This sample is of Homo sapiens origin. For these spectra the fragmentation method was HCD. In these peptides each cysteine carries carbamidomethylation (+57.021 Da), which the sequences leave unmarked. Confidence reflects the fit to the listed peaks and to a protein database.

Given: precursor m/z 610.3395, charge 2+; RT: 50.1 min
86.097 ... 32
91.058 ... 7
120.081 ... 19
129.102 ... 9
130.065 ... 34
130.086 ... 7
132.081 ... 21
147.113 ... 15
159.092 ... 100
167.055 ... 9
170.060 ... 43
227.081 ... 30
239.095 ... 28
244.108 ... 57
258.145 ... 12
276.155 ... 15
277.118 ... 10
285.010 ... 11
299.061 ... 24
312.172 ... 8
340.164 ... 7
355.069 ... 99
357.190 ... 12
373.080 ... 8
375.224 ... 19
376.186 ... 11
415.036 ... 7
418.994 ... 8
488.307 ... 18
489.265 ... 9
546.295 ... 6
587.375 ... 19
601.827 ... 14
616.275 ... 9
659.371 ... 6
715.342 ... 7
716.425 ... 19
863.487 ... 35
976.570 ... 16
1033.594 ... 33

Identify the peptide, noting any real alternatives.
WGLFEVLVEK
Estimated confidence: 99%

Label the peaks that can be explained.
159.09  imm. W
244.11  b2
863.49  y7
1033.59  y9
86.10  imm. L/I
120.08  imm. F
587.38  y5
375.22  y3
716.43  y6
488.31  y4
976.57  y8
147.11  y1
276.16  y2
601.83  prec-NH3++
258.15  y2-H2O
357.19  b3
376.19  int. FEV
277.12  int. FE
129.10  y1-H2O
130.09  y1-NH3

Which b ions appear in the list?
b2 and b3.